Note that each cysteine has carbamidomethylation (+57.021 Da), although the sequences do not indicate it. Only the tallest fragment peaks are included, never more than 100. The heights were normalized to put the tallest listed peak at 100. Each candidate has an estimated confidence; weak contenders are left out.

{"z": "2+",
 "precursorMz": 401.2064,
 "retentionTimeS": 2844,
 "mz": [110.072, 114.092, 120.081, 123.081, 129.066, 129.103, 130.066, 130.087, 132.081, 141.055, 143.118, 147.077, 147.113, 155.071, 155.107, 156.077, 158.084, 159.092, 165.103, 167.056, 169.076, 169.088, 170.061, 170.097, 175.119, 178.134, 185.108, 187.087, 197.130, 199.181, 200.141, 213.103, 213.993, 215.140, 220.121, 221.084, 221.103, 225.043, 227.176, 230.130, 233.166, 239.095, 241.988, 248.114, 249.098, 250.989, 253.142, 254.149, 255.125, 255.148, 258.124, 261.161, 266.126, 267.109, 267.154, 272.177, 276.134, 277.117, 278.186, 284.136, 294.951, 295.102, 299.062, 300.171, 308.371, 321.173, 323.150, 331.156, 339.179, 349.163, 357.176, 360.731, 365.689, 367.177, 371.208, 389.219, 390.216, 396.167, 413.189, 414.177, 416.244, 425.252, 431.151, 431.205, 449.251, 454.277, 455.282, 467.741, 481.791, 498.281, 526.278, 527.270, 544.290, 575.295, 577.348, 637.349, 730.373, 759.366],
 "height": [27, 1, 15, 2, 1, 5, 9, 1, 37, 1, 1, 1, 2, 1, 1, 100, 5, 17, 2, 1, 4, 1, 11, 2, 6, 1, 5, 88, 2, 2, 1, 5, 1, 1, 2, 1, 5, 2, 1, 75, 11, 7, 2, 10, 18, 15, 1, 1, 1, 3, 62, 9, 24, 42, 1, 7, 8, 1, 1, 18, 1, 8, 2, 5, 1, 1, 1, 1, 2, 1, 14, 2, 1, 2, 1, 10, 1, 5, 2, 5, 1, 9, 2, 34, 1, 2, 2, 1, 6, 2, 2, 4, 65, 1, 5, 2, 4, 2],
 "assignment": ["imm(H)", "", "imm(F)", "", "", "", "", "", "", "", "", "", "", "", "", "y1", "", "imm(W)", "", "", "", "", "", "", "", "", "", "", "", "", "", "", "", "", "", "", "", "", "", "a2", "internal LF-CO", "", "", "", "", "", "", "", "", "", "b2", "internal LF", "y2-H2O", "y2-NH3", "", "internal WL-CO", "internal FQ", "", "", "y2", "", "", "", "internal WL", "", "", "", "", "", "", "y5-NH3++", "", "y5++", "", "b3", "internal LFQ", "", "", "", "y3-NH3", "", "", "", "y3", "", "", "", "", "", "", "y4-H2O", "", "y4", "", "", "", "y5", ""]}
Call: AWLFQH
Confidence: 0.95
Alternative assignments: none close
PTMs: none; Elemental formula: C40H52N10O8; Monoisotopic mass: 800.3970 Da; Mass error: +1.6 ppm; Backbone bonds with an ion: 5 of 5; Neutral mass: 800.398 Da; Order not fixed by the main ion series: none

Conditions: The sample originates from Homo sapiens. Precursors were fragmented using HCD.